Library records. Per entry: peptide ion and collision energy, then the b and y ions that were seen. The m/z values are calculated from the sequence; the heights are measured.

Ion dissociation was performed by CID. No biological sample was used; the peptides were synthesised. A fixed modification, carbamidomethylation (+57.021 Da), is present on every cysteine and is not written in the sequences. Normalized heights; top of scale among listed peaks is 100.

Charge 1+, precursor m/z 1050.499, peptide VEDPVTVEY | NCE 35
(344.145 2) [b_3]
(511.240 2) [y_4]
(540.266 7) [b_5]
(641.314 15) [b_6]
(707.361 14) [y_6]
(740.383 100) [b_7]
(822.388 6) [y_7]
(869.425 59) [b_8]

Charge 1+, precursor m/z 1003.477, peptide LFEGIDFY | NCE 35
(329.150 5) [y_2]
(444.177 5) [y_3]
(447.224 11) [b_4]
(557.261 3) [y_4]
(560.308 27) [b_5]
(614.282 5) [y_5]
(675.335 37) [b_6]
(743.325 39) [y_6]
(822.403 100) [b_7]
(890.393 7) [y_7]

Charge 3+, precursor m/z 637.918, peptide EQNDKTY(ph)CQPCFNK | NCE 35
(258.108 2) [b_2]
(261.156 3) [y_2]
(308.140 1) [b_5^2]
(333.157 25) [y_5^2]
(397.187 3) [y_6^2]
(408.224 15) [y_3]
(477.202 19) [y_7^2]
(480.179 7) [b_7^2]
(487.178 1) [b_4]
(560.194 5) [b_8^2]
(568.255 6) [y_4]
(598.717 10) [y_8^2]
(615.273 14) [b_5]
(624.224 7) [b_9^2]
(649.241 2) [y_9^2]
(665.308 100) [y_5]
(672.750 1) [b_10^2]
(713.288 9) [y_10^2]
(716.321 2) [b_6]
(752.765 1) [b_11^2]
(770.802 5) [y_11^2]
(793.366 11) [y_6]
(827.823 27) [y_12^2]
(883.321 4) [b_13^2]
(953.397 13) [y_7]
(959.351 3) [b_7]
(1247.440 1) [b_9]

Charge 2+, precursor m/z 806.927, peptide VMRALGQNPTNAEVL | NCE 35
(387.217 2) [b_3]
(431.250 2) [y_4]
(458.254 2) [b_4]
(571.338 13) [b_5]
(591.806 4) [b_11^2]
(627.325 11) [b_12^2]
(628.360 3) [b_6]
(691.873 52) [y_13^2]
(741.380 100) [b_14^2]
(743.393 21) [y_7]
(756.419 13) [b_7]
(757.393 5) [y_14^2]
(857.436 7) [y_8]
(870.461 28) [b_8]
(985.495 1) [y_9]
(1042.516 8) [y_10]
(1068.562 6) [b_10]
(1155.600 2) [y_11]
(1182.605 9) [b_11]
(1226.638 2) [y_12]
(1253.642 7) [b_12]
(1382.739 5) [y_13]

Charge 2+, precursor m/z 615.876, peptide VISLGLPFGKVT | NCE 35
(213.160 7) [b_2]
(219.134 8) [y_2]
(300.192 4) [b_3]
(347.229 2) [y_3]
(404.250 6) [y_4]
(413.276 3) [b_4]
(466.284 1) [y_9^2]
(470.297 12) [b_5]
(506.813 23) [b_10^2]
(509.800 5) [y_10^2]
(551.319 2) [y_5]
(556.347 93) [b_11^2]
(566.342 9) [y_11^2]
(583.381 55) [b_6]
(648.372 100) [y_6]
(680.434 1) [b_7]
(761.456 8) [y_7]
(818.477 25) [y_8]
(827.503 6) [b_8]
(884.524 3) [b_9]
(931.561 6) [y_9]
(1012.619 63) [b_10]
(1018.593 30) [y_10]
(1111.687 33) [b_11]

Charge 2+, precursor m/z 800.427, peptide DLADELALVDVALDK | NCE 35
(262.140 7) [y_2]
(300.155 4) [b_3]
(375.224 18) [y_3]
(415.182 4) [b_4]
(446.261 23) [y_4]
(544.225 12) [b_5]
(545.329 15) [y_5]
(657.309 33) [b_6]
(660.356 100) [y_6]
(686.372 4) [y_13^2]
(728.346 48) [b_7]
(759.425 88) [y_7]
(841.430 52) [b_8]
(872.509 81) [y_8]
(940.499 67) [b_9]
(943.546 77) [y_9]
(1055.526 10) [b_10]
(1056.630 32) [y_10]
(1154.594 19) [b_11]
(1185.672 7) [y_11]
(1225.631 24) [b_12]
(1300.699 9) [y_12]
(1338.715 10) [b_13]
(1371.737 6) [y_13]
(1453.742 3) [b_14]

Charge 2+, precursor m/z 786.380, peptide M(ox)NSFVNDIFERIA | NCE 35
(262.086 8) [b_2]
(349.118 4) [b_3]
(359.240 10) [y_3]
(488.283 12) [y_4]
(489.256 6) [y_8^2]
(496.186 5) [b_4]
(595.254 11) [b_5]
(612.325 2) [y_10^2]
(635.351 44) [y_5]
(655.841 36) [y_11^2]
(685.314 47) [b_11^2]
(709.297 8) [b_6]
(712.862 79) [y_12^2]
(741.856 100) [b_12^2]
(748.435 16) [y_6]
(824.324 6) [b_7]
(863.462 9) [y_7]
(937.408 16) [b_8]
(977.505 33) [y_8]
(1076.573 21) [y_9]
(1084.477 5) [b_9]
(1213.519 10) [b_10]
(1223.642 16) [y_10]
(1310.674 20) [y_11]
(1369.620 3) [b_11]
(1424.717 4) [y_12]

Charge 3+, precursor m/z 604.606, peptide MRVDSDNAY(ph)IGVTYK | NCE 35
(255.650 2) [y_4^2]
(288.149 2) [b_2]
(310.176 5) [y_2]
(340.703 15) [y_6^2]
(352.655 1) [b_6^2]
(387.217 3) [b_3]
(409.677 10) [b_7^2]
(411.224 17) [y_3]
(445.195 26) [b_8^2]
(462.217 5) [y_7^2]
(497.736 24) [y_8^2]
(502.244 8) [b_4]
(510.292 20) [y_4]
(554.757 31) [y_9^2]
(566.710 54) [b_9^2]
(567.314 100) [y_5]
(589.276 6) [b_5]
(612.271 1) [y_10^2]
(623.252 2) [b_10^2]
(651.763 9) [b_11^2]
(655.787 4) [y_11^2]
(680.398 59) [y_6]
(701.297 8) [b_12^2]
(704.303 9) [b_6]
(713.300 3) [y_12^2]
(751.821 5) [b_13^2]
(762.835 3) [y_13^2]
(818.346 11) [b_7]
(833.353 4) [b_14^2]
(840.885 2) [y_14^2]
(889.383 6) [b_8]
(923.427 31) [y_7]
(994.465 6) [y_8]
(1108.507 2) [y_9]
(1132.413 7) [b_9]

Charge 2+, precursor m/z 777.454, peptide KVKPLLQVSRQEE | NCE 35
(228.171 2) [b_2]
(356.266 8) [b_3]
(497.326 1) [b_9^2]
(551.299 3) [y_9^2]
(561.263 4) [y_4]
(566.402 3) [b_5]
(599.825 7) [y_10^2]
(639.406 9) [b_11^2]
(648.295 10) [y_5]
(663.872 70) [y_11^2]
(679.487 7) [b_6]
(703.928 29) [b_12^2]
(713.407 25) [y_12^2]
(747.363 11) [y_6]
(807.545 4) [b_7]
(875.422 12) [y_7]
(906.614 5) [b_8]
(988.506 9) [y_8]
(993.646 1) [b_9]
(1101.590 6) [y_9]
(1149.747 4) [b_10]
(1198.643 100) [y_10]
(1326.738 6) [y_11]
(1425.806 2) [y_12]

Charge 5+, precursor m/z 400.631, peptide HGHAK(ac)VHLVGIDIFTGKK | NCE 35
(147.113 3) [y_1]
(166.577 2) [b_3^2]
(195.088 1) [b_2]
(217.142 5) [y_4^2]
(270.157 3) [y_7^3]
(275.208 1) [y_2]
(287.148 5) [b_5^2]
(290.676 8) [y_5^2]
(307.852 6) [y_8^3]
(326.859 2) [y_9^3]
(332.229 23) [y_3]
(336.682 1) [b_6^2]
(341.195 10) [b_9^3]
(347.218 17) [y_6^2]
(359.882 6) [y_10^3]
(405.212 15) [b_7^2]
(433.277 37) [y_4]
(436.239 100) [b_12^3]
(461.754 20) [b_8^2]
(473.933 5) [b_13^3]
(476.285 1) [y_13^3]
(489.785 19) [y_9^2]
(511.288 6) [b_9^2]
(522.956 3) [b_14^3]
(532.987 2) [y_14^3]
(539.319 13) [y_10^2]
(556.639 5) [b_15^3]
(573.289 2) [b_5]
(575.646 2) [b_16^3]
(580.345 8) [y_5]
(596.341 6) [b_11^2]
(653.854 90) [b_12^2]
(672.358 3) [b_6]
(710.396 10) [b_13^2]
(808.456 2) [y_7]

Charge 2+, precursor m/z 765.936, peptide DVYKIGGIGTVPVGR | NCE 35
(378.166 5) [b_3]
(428.262 27) [y_4]
(506.261 7) [b_4]
(527.330 6) [y_5]
(577.356 18) [y_12^2]
(619.345 26) [b_5]
(628.378 6) [y_6]
(650.369 4) [b_13^2]
(658.888 26) [y_13^2]
(676.366 8) [b_6]
(685.399 39) [y_7]
(708.422 16) [y_14^2]
(733.388 4) [b_7]
(798.483 8) [y_8]
(846.472 9) [b_8]
(855.505 19) [y_9]
(903.493 2) [b_9]
(912.526 100) [y_10]
(1004.541 2) [b_10]
(1025.610 52) [y_11]
(1103.609 13) [b_11]
(1153.705 4) [y_12]
(1299.731 2) [b_13]
(1316.769 1) [y_13]

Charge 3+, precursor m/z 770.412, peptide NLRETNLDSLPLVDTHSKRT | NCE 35
(276.167 3) [y_2]
(314.680 2) [y_5^2]
(365.204 21) [y_6^2]
(384.235 3) [b_3]
(404.262 5) [y_3]
(421.230 2) [b_7^2]
(422.717 3) [y_7^2]
(472.251 9) [y_8^2]
(478.743 6) [b_8^2]
(491.294 17) [y_4]
(513.278 10) [b_4]
(522.259 10) [b_9^2]
(528.793 3) [y_9^2]
(577.320 100) [y_10^2]
(578.801 5) [b_10^2]
(614.326 4) [b_5]
(627.328 7) [b_11^2]
(628.353 17) [y_5]
(633.862 5) [y_11^2]
(677.378 29) [y_12^2]
(683.870 4) [b_12^2]
(728.369 15) [b_6]
(729.400 31) [y_6]
(733.404 6) [b_13^2]
(734.891 7) [y_13^2]
(790.918 3) [b_14^2]
(791.433 2) [y_14^2]
(841.453 10) [b_7]
(844.427 38) [y_7]
(848.455 1) [y_15^2]
(898.979 4) [y_16^2]
(909.971 4) [b_16^2]
(943.496 25) [y_8]
(953.487 5) [b_17^2]
(956.480 30) [b_8]
(963.500 4) [y_17^2]
(1017.534 8) [b_18^2]
(1041.551 8) [y_18^2]
(1043.512 32) [b_9]
(1056.580 13) [y_9]
(1095.585 4) [b_19^2]
(1098.093 1) [y_19^2]
(1153.632 90) [y_10]
(1156.596 72) [b_10]
(1266.716 1) [y_11]
(1353.749 1) [y_12]
(1366.733 4) [b_12]
(1465.801 3) [b_13]
(1580.828 9) [b_14]
(1581.859 6) [y_14]
(1681.875 1) [b_15]

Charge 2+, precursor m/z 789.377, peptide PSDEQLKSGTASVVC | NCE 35
(278.117 34) [y_2]
(300.119 14) [b_3]
(377.185 3) [y_3]
(429.162 19) [b_4]
(464.217 8) [y_4]
(522.254 3) [b_10^2]
(535.254 4) [y_5]
(557.220 30) [b_5]
(575.300 3) [y_11^2]
(601.288 12) [b_12^2]
(636.302 28) [y_6]
(639.822 2) [y_12^2]
(650.823 45) [b_13^2]
(670.304 100) [b_6]
(693.324 8) [y_7]
(697.335 1) [y_13^2]
(700.357 53) [b_14^2]
(740.851 2) [y_14^2]
(780.356 20) [y_8]
(798.399 39) [b_7]
(885.431 14) [b_8]
(908.451 51) [y_9]
(942.453 13) [b_9]
(1021.535 26) [y_10]
(1043.500 21) [b_10]
(1114.537 45) [b_11]
(1149.593 9) [y_11]
(1201.570 23) [b_12]
(1278.636 7) [y_12]
(1300.638 88) [b_13]
(1393.663 5) [y_13]
(1399.706 41) [b_14]
(1480.695 2) [y_14]

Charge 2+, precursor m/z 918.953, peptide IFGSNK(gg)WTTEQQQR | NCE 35
(303.178 3) [y_2]
(431.236 13) [y_3]
(474.240 1) [b_7^2]
(519.256 3) [b_5]
(559.295 32) [y_4]
(659.829 4) [y_9^2]
(688.337 27) [y_5]
(716.850 9) [y_10^2]
(760.366 9) [y_11^2]
(761.394 25) [b_6]
(789.385 100) [y_6]
(862.411 34) [y_13^2]
(890.433 80) [y_7]
(947.473 23) [b_7]
(1048.521 15) [b_8]
(1076.512 74) [y_8]
(1149.569 8) [b_9]
(1278.611 11) [b_10]
(1318.650 14) [y_9]
(1406.670 6) [b_11]
(1432.693 4) [y_10]
(1534.729 4) [b_12]
(1576.746 4) [y_12]
(1662.787 6) [b_13]